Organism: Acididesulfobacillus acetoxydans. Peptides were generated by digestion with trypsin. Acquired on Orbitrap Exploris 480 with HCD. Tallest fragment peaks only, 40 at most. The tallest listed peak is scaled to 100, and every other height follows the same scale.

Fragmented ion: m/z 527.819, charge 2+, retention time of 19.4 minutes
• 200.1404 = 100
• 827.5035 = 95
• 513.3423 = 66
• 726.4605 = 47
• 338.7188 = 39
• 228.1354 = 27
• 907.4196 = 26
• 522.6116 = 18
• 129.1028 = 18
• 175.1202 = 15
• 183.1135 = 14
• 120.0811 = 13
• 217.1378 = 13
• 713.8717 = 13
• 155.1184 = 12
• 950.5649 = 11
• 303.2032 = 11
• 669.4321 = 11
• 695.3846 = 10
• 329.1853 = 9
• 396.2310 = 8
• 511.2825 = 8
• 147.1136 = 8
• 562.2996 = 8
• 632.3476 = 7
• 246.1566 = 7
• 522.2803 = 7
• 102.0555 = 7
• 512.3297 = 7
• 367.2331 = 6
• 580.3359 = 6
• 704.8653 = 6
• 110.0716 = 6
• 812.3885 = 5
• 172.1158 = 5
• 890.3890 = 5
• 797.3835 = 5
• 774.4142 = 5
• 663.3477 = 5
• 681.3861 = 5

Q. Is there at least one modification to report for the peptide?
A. No modifications to list.

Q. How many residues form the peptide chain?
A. Peptide length = 11 residues.

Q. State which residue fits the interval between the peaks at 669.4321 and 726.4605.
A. Peak-to-peak difference 57.0284; matches glycine (G), residue mass 57.0215.

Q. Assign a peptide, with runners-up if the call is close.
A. NLTGGVPIGVK
Confidence in the match: 0.99

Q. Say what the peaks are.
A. 129.1028: y1-H2O; 147.1136: y1; 200.1404: a2; 228.1354: b2; 303.2032: y3; 329.1853: b3; 367.2331: int. GVPI; 513.3423: y5; 669.4321: y7; 726.4605: y8; 827.5035: y9